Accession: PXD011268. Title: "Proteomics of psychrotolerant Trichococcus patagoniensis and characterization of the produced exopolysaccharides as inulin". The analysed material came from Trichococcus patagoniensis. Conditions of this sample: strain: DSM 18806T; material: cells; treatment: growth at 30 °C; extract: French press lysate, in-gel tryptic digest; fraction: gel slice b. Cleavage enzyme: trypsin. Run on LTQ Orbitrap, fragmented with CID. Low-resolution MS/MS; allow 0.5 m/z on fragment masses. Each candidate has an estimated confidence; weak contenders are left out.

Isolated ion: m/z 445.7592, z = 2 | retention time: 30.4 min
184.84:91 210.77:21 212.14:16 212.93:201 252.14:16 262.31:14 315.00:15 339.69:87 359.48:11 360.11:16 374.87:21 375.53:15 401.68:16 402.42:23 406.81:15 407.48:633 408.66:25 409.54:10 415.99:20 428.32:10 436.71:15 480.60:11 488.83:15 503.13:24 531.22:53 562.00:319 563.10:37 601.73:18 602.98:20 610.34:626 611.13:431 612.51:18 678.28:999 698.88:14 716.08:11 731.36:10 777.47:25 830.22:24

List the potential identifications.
{"LVFENLR": "high, 99%"}

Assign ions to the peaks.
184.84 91 a2
210.77 21 unknown
212.14 16 unknown
212.93 201 b2
252.14 16 unknown
262.31 14 unknown
315.00 15 unknown
339.69 87 y5(2+)
359.48 11 unknown
360.11 16 unknown
374.87 21 unknown
375.53 15 unknown
401.68 16 unknown
402.42 23 y3
406.81 15 unknown
407.48 633 unknown
408.66 25 unknown
409.54 10 unknown
415.99 20 unknown
428.32 10 unknown
436.71 15 unknown
480.60 11 unknown
488.83 15 unknown
503.13 24 unknown
531.22 53 y4
562.00 319 unknown
563.10 37 unknown
601.73 18 unknown
602.98 20 unknown
610.34 626 unknown
611.13 431 unknown
612.51 18 unknown
678.28 999 y5
698.88 14 unknown
716.08 11 unknown
731.36 10 unknown
777.47 25 y6
830.22 24 unknown

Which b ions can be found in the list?
b2.

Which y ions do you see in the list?
y3, y4, y5 and y6.

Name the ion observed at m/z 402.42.
For m/z 402.42, the assignment is y3: the last 3 residues (NLR), charge 1+.